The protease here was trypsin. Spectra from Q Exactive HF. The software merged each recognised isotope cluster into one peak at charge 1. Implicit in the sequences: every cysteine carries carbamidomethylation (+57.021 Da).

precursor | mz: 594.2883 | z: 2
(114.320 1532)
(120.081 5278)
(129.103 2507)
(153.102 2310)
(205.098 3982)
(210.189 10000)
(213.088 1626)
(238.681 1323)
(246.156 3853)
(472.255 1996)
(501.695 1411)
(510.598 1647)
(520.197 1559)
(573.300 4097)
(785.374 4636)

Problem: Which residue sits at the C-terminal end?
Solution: Arginine, written R.

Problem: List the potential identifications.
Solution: FGTPPDTPEAR [very high]

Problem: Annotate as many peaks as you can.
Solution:
- 120.081: imm F
- 205.098: b2+
- 213.088: internal-PD
- 246.156: y2+
- 472.255: y4+
- 573.300: y5+
- 785.374: y7+

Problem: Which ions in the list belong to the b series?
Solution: b2.

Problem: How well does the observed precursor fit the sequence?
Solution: Using the theoretical m/z of 594.2882, one obtains an error of +0.2 ppm.